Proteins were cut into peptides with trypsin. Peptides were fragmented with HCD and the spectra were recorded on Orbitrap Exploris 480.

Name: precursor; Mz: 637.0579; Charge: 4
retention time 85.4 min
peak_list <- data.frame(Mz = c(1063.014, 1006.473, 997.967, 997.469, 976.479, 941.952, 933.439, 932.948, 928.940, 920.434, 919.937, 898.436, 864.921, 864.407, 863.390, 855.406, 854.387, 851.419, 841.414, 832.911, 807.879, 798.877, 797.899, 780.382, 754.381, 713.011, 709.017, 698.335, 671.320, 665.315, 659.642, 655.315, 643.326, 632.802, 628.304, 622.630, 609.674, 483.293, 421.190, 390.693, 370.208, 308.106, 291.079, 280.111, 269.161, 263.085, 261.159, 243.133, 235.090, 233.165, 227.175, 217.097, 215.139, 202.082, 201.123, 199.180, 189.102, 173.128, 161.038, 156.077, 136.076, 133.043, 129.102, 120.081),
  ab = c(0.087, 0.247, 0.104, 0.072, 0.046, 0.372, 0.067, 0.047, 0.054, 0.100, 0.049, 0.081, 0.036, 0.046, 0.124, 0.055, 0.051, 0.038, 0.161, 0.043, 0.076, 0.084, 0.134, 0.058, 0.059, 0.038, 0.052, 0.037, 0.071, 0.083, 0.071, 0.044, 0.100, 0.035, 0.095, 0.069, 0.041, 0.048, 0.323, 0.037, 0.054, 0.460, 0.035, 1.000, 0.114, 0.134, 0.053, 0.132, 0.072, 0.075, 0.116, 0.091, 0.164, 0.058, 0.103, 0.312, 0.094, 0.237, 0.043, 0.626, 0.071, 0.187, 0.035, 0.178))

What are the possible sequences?
C[Carbamidomethyl]FLLESNSSSVRWQAHC[Carbamidomethyl]LTLH (very strong, 99%)

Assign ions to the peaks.
156.077,y1
269.161,y2
370.208,y3
483.293,y4
643.326,y5
780.382,y6
390.693,y6(2+)
851.419,y7
754.381,y12(2+)
797.899,y13(2+)
841.414,y14(2+)
898.436,y15(2+)
941.952,y16(2+)
628.304,y16(3+)
1006.473,y17(2+)
671.320,y17(3+)
1063.014,y18(2+)
709.017,y18(3+)
308.106,b2
421.190,b3
932.948,y16-H2O(2+)
933.439,y16-NH3(2+)
997.469,y17-H2O(2+)
997.967,y17-NH3(2+)
133.043,a1
280.111,a2
632.802,precursor-NH3(4+)
199.180,int(LL-CO)
202.082,int(SN)
215.139,int(LT)
227.175,int(LL)
233.165,int(FL-CO)
243.133,int(LE)
261.159,int(FL)
120.081,Imm-F

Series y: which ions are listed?
y1, y2, y3, y4, y5, y6, y7, y12, y13, y14, y15, y16, y17 and y18.

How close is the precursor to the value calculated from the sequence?
The m/z calculates to 637.0573, so the error is +0.9 ppm.

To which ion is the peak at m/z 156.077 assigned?
For m/z 156.077, the assignment is y1: the last residue (H), charge 1+.